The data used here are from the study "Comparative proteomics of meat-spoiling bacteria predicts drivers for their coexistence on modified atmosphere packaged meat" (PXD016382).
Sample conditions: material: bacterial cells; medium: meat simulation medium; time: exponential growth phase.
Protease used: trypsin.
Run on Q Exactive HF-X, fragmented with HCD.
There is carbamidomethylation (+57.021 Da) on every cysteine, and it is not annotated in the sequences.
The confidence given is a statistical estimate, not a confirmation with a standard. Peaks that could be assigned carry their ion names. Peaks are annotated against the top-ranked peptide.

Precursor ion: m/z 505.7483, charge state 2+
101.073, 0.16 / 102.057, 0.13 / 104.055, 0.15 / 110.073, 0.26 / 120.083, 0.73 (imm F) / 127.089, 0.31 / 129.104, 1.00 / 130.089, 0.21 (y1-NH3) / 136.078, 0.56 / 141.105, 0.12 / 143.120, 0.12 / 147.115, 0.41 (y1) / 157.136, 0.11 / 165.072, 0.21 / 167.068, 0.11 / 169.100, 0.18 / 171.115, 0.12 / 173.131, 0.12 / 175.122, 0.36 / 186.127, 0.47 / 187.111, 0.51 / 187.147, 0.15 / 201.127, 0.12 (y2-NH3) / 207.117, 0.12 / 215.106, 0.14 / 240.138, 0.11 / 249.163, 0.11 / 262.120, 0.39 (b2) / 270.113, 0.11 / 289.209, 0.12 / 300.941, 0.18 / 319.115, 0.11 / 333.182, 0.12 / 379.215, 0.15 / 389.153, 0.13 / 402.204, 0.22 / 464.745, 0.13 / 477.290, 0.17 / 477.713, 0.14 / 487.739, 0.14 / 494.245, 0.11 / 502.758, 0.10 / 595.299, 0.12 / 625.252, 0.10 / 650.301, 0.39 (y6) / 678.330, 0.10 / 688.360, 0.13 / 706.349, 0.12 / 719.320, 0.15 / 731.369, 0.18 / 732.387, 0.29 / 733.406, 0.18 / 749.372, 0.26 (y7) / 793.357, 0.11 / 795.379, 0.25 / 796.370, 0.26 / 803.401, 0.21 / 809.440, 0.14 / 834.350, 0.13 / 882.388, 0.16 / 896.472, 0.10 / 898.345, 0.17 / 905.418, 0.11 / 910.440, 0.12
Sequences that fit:
1. FNVGCSQAK, highly likely
Calculated monoisotopic mass: 1009.4651 Da | Error: +16.7 ppm | Matched intensity: 19% | Backbone bonds with an ion: 3 of 8 | Precursor neutral mass: 1009.482 Da | Order not fixed by the main ion series: F1-N2, G4-A8